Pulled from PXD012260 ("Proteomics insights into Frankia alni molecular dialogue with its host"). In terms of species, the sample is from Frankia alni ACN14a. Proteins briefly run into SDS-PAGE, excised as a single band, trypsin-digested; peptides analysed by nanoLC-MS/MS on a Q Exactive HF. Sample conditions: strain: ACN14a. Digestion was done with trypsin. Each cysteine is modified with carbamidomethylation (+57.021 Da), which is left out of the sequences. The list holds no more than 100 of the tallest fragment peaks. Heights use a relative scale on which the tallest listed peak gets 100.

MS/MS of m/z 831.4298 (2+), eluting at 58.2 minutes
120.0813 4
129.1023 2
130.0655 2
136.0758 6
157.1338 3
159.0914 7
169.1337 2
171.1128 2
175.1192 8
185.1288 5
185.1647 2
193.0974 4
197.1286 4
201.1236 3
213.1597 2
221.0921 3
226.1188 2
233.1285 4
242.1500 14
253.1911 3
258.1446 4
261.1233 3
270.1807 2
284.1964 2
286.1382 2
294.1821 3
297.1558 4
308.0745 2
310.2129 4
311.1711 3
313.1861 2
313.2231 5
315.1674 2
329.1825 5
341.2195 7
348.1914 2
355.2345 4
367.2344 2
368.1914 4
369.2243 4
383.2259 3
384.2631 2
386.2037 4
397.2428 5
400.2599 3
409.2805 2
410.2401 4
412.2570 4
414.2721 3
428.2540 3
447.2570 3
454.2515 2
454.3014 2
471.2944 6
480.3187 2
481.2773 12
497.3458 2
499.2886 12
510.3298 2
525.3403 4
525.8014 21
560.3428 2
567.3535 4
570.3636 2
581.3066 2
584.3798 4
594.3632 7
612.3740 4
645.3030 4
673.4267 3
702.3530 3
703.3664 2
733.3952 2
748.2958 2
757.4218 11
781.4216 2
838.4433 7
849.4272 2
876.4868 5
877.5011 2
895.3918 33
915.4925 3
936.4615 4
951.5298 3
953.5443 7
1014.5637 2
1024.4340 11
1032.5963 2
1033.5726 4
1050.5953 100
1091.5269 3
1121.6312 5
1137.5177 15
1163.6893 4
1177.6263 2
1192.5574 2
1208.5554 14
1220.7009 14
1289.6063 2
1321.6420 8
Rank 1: AGLVLALEPMFCAGGR
P(correct): 90%
Runners-up: none
Modified residues: only the fixed ones | Chemical formula: C73H120N20O20S2 | Share of listed intensity explained: 23% | Bond coverage: 7 of 15 | Neutral mass: 1660.845 Da | Residues the ladder does not order: A1-L3, P9-G15
Peaks accounted for: 120.0813: Imm-F; 175.1192: y1; 242.1500: b3; 270.1807: int GLV; 284.1964: int VLA; 313.2231: a4; 341.2195: b4; 454.3014: b5; 497.3458: a6; 525.3403: b6; 895.3918: y8; 1024.4340: y9; 1137.5177: y10; 1208.5554: y11; 1321.6420: y12
Likely also present: ALSGLGLPPVPILSGDR (2+), giving 185.1288: b2; 329.1825: b4; 499.2886: b6; 612.3740: b7; 757.4218: y7; 953.5443: y9; 1050.5953: y10; 1220.7009: y12